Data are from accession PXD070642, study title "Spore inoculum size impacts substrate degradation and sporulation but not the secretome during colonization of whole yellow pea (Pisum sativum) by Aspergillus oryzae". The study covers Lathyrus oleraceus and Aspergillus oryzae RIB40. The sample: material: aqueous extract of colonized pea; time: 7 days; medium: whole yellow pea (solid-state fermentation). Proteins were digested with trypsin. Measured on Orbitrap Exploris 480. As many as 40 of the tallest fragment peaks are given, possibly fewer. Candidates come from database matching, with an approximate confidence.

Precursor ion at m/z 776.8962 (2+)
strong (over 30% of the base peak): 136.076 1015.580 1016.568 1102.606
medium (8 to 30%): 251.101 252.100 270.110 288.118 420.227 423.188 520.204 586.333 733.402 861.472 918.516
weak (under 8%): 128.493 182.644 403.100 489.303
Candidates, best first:
  EGTYSPTTNIQITK - fairly confident, 90%
Elemental formula: C67H109N17O25
Monoisotopic mass: 1551.7781 Da
Precursor mass error: -0.1 ppm
Cleavages seen: 5 of 13
Protein match: DNA, SC038 (AO090038000131, Q2U395)
Organism: Aspergillus oryzae
Neutral mass: 1551.778 Da
Order not fixed by the main ion series: E1-T3, T7-I10, Q11-K14
Fragment assignments:
489.303  y4
918.516  y8
1015.580  y9
1102.606  y10
288.118  b3
270.110  b3-H2O
520.204  b5-H2O
251.101  internal-YS
136.076  immonium Y